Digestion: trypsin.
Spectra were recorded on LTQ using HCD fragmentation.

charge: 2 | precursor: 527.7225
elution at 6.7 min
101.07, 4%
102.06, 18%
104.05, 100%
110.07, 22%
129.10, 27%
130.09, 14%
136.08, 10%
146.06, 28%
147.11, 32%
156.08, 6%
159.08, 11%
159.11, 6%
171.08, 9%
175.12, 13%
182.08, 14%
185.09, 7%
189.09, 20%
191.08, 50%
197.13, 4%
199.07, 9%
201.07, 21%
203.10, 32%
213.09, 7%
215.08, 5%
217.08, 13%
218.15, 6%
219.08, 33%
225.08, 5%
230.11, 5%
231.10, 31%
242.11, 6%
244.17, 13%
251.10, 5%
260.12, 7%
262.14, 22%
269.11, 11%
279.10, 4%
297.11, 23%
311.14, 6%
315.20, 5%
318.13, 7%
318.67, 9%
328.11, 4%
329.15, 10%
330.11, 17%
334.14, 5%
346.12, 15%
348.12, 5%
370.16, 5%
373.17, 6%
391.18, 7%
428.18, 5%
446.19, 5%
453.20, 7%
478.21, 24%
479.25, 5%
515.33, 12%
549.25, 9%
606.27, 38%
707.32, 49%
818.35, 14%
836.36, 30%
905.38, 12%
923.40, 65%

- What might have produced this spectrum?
  MSETGASEDK [0.99]

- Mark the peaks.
  y1	147.11
y2	262.14
y3	391.18
y4	478.21
y5	549.25
y6	606.27
y7	707.32
y8	836.36
y9	923.40
b2	219.08
b3	348.12
y1-H2O	129.10
y1-NH3	130.09
y3-H2O	373.17
y8-H2O	818.35
y9-H2O	905.38
b2-H2O	201.07
b3-H2O	330.11
a2	191.08
int TG	159.08
int SE-CO	189.09
int SE-H2O	199.07
int ET-CO	203.10
int ET-H2O	213.09
int SE	217.08
int TGA	230.11
int ET	231.10
int SET	318.13
immonium E	102.06
immonium M	104.05

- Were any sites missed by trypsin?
  Zero.